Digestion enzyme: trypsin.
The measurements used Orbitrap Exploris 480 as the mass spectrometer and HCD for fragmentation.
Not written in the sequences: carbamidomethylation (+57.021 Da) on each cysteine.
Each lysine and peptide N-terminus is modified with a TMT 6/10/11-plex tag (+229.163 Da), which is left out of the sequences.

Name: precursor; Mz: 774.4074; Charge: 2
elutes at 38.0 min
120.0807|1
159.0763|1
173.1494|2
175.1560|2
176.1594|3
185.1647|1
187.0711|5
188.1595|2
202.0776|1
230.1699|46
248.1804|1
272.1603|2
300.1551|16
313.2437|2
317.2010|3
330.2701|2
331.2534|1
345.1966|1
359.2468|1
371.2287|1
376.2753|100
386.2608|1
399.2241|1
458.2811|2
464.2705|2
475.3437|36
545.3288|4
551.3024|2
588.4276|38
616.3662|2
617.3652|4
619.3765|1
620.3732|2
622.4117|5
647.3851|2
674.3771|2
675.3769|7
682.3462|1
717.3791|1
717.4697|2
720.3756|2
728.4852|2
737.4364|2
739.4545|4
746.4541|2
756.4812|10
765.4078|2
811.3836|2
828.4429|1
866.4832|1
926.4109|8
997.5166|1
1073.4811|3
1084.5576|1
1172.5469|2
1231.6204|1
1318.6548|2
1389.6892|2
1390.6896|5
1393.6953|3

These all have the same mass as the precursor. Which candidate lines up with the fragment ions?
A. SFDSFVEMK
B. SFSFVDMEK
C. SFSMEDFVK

The answer is C, SFSMEDFVK. Per candidate, the matched b and y ions number 6 for A, 8 for B and 16 for C.

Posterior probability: 90%
Fragment ions: 376.2753 is y1; 230.1699 is cleaved tag; 475.3437 is y2; 926.4109 is b6; 622.4117 is y3; 1073.4811 is b7; 317.2010 is b1; 1172.5469 is b8; 551.3024 is b3; 765.4078 is prec-H2O(2+); 811.3836 is b5; 464.2705 is b2; 737.4364 is y4; 1231.6204 is y8; 1084.5576 is y7; 682.3462 is b4; 866.4832 is y5; 359.2468 is y1-NH3; 997.5166 is y6; 120.0807 is immonium F